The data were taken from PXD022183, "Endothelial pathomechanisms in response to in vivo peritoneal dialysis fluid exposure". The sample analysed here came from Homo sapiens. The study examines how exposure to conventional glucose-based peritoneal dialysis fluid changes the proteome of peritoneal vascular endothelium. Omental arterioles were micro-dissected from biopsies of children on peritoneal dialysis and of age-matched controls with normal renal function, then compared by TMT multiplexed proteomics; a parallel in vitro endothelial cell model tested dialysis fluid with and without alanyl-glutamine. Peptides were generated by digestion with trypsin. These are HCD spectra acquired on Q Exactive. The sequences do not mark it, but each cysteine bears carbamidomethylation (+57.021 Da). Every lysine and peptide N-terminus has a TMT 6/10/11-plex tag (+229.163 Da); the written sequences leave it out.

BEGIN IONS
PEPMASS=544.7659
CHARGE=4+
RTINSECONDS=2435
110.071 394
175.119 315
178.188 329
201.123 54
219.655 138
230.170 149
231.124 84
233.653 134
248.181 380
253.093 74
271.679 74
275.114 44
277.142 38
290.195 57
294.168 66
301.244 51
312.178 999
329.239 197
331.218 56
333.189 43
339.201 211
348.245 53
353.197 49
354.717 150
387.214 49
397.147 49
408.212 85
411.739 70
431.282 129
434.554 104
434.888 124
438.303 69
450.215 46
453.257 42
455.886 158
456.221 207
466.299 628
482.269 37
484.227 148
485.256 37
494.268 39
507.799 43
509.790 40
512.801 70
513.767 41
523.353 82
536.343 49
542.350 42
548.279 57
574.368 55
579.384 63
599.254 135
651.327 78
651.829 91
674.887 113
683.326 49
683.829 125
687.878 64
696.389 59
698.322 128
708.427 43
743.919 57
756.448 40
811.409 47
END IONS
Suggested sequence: VHLENM(+15.99)GSHDIVDGN(+0.98)HR 0.98
Mods: oxidation on M6 and deamidation on N15; Calculated mass: 2175.0330 Da; Explained intensity: 58%; Bonds covered: 13 of 16; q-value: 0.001; Neutral mass: 2175.034 Da
Identified fragments: H immonium (110.071); y1+ (175.119); whole tag (230.170); b2++ (233.653); internal HD (253.093); b3++ (290.195); y2-H2O+ (294.168); a1+ (301.244); y2+ (312.178); b1+ (329.239); b4++ (354.717); internal GSHD (397.147); b5++ (411.739); a2+ (438.303); b10+++ (455.886); b10+++ isotope (456.221); b2+ (466.299); y4+ (484.227); b6++ (485.256); b7++ (513.767); b8-H2O++ (548.279); b3+ (579.384); y5+ (599.254); b10++ (683.326); y6+ (698.322); b4+ (708.427); y7+ (811.409)